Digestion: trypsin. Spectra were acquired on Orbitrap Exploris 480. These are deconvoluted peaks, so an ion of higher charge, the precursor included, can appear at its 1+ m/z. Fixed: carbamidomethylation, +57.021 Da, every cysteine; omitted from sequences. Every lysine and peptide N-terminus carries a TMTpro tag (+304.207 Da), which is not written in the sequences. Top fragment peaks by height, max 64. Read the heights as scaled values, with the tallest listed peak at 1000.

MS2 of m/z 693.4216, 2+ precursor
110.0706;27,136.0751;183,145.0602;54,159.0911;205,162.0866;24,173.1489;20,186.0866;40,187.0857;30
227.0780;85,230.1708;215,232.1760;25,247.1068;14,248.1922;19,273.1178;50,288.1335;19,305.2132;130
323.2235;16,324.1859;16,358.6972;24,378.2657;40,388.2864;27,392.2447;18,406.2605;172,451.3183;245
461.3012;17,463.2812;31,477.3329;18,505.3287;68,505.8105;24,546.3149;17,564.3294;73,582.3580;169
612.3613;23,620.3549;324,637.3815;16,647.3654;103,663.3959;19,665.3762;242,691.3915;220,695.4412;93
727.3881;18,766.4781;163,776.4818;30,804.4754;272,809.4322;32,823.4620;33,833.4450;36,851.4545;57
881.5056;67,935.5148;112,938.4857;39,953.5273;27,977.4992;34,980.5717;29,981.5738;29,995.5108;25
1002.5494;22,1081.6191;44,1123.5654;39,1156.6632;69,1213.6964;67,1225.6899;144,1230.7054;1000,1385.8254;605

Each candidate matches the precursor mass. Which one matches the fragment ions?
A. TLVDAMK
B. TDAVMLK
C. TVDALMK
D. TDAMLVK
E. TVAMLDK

Option C, TVDALMK.

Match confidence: 99%
Labelled peaks: p at 1385.8254; b3 at 620.3549; b5 at 804.4754; y1 at 451.3183; b4 at 691.3915; b1 at 406.2605; y2 at 582.3580; y4 at 766.4781; intact tag at 305.2132; b6 at 935.5148; y3 at 695.4412; b2 at 505.3287; y5 at 881.5056; a1 at 378.2657; a5 at 776.4818; y6 isotope at 981.5738; y6 at 980.5717; a4 at 663.3959; a2 at 477.3329